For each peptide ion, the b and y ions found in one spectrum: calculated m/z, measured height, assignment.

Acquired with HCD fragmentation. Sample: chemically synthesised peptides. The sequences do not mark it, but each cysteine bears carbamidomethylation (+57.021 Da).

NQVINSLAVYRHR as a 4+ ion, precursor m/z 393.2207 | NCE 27
175.119 = 116 <y1>
243.109 = 148 <b2>
244.142 = 5 <y5 3+>
267.821 = 11 <y6 3+>
305.515 = 4 <y7 3+>
312.178 = 27 <y2>
316.175 = 50 <y4 2+>
342.177 = 186 <b3>
365.709 = 146 <y5 2+>
401.228 = 1000 <y6 2+>
410.235 = 7 <y10 3+>
455.261 = 67 <b4>
457.770 = 149 <y7 2+>
501.286 = 189 <y8 2+>
558.307 = 96 <y9 2+>
569.304 = 19 <b5>
614.849 = 14 <y10 2+>
631.342 = 9 <y4>
656.336 = 47 <b6>
730.411 = 4 <y5>

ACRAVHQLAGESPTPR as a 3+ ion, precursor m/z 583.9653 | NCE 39
175.119 = 270 <y1>
272.172 = 130 <y2>
348.174 = 574 <b6 2+>
388.176 = 83 <b3>
412.203 = 1000 <b7 2+>
459.213 = 143 <b4>
468.745 = 143 <b8 2+>
470.272 = 235 <y4>
504.264 = 76 <b9 2+>
557.304 = 525 <y5>
558.282 = 551 <b5>
686.347 = 186 <y6>
695.341 = 961 <b6>
743.368 = 625 <y7>
814.405 = 945 <y8>
823.399 = 112 <b7>
927.489 = 424 <y9>
1055.548 = 75 <y10>

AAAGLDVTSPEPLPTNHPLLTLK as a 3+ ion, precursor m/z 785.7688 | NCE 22
143.081 = 80 <b2>
147.113 = 20 <y1>
214.119 = 66 <b3>
260.197 = 15 <y2>
271.140 = 130 <b4>
361.245 = 20 <y3>
384.224 = 287 <b5>
499.251 = 181 <b6>
567.338 = 150 <y10 2+>
598.320 = 291 <b7>
672.406 = 198 <y12 2+>
684.465 = 27 <y6>
699.367 = 104 <b8>
736.927 = 17 <y13 2+>
785.454 = 1000 <y14 2+>
821.524 = 10 <y7>
828.970 = 479 <y15 2+>
836.420 = 21 <b17 2+>
879.493 = 825 <y16 2+>
929.028 = 229 <y17 2+>
986.541 = 560 <y18 2+>
1012.495 = 32 <b11>
1043.083 = 67 <y19 2+>
1071.594 = 91 <y20 2+>
1107.112 = 44 <y21 2+>
1133.668 = 79 <y10>
1222.631 = 23 <b13>
1343.805 = 30 <y12>
1569.900 = 11 <y14>

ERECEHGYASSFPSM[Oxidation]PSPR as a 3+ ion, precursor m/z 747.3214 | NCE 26
272.172 = 12 <y2>
394.192 = 279 <y7 2+>
421.167 = 140 <b6 2+>
449.677 = 319 <b7 2+>
456.257 = 122 <y4>
467.726 = 104 <y8 2+>
531.209 = 465 <b8 2+>
554.758 = 10 <y10 2+>
566.727 = 579 <b9 2+>
575.224 = 14 <b4>
590.277 = 13 <y11 2+>
603.292 = 29 <y5>
610.243 = 306 <b10 2+>
653.759 = 309 <b11 2+>
690.324 = 104 <y6>
700.319 = 15 <y13 2+>
727.294 = 502 <b12 2+>
768.849 = 29 <y14 2+>
775.820 = 32 <b13 2+>
787.377 = 1000 <y7>
819.336 = 44 <b14 2+>
841.326 = 103 <b6>
892.854 = 93 <b15 2+>
898.347 = 16 <b7>
934.445 = 200 <y8>
1021.477 = 172 <y9>
1061.411 = 12 <b8>
1108.509 = 212 <y10>
1132.448 = 14 <b9>
1179.546 = 138 <y11>
1306.512 = 29 <b11>
1342.610 = 30 <y12>
1399.631 = 32 <y13>
1453.580 = 83 <b12>